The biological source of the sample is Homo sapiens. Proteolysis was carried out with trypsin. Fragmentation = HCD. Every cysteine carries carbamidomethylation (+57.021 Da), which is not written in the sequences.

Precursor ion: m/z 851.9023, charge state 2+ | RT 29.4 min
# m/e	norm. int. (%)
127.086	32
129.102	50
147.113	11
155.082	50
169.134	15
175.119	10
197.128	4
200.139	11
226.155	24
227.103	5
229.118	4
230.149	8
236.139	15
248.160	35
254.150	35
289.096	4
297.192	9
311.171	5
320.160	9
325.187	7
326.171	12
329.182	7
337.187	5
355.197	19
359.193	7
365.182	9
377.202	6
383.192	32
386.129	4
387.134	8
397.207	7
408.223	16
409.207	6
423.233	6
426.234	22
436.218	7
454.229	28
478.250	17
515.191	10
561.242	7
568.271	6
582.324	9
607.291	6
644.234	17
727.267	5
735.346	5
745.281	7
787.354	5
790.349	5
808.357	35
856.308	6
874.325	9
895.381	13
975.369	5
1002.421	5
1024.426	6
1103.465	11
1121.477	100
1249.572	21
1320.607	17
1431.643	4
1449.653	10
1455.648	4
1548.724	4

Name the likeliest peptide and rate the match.
GPVEAKPECQETETK
Estimated confidence: 0.99

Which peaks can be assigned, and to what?
127.086 = a2; 129.102 = y1-H2O; 147.113 = y1; 155.082 = b2; 169.134 = internal PV-CO; 197.128 = internal PV; 200.139 = internal AK; 226.155 = a3; 227.103 = internal PE; 229.118 = internal VE; 230.149 = y2-H2O; 236.139 = b3-H2O; 248.160 = y2; 254.150 = b3; 289.096 = internal CQ; 297.192 = internal AKP; 311.171 = internal EAK-H2O; 326.171 = internal PVE; 329.182 = internal EAK; 355.197 = a4; 359.193 = y3-H2O; 365.182 = b4-H2O; 377.202 = y3; 383.192 = b4; 387.134 = internal PEC; 397.207 = internal PVEA; 426.234 = a5; 436.218 = b5-H2O; 454.229 = b5; 478.250 = y4; 515.191 = internal PECQ; 561.242 = y9++; 582.324 = b6; 607.291 = y5; 644.234 = internal PECQE; 735.346 = y6; 745.281 = internal PECQET; 895.381 = y7; 1024.426 = y8; 1103.465 = y9-H2O; 1121.477 = y9; 1249.572 = y10; 1320.607 = y11; 1431.643 = y12-H2O; 1449.653 = y12; 1455.648 = b13; 1548.724 = y13

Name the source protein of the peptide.
Neural cell adhesion molecule 1 (NCAM1, P13591), residues 821 to 835.

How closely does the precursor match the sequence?
The computed m/z is 851.9013; the error is therefore +1.2 ppm.

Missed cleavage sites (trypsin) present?
Missed cleavages: none.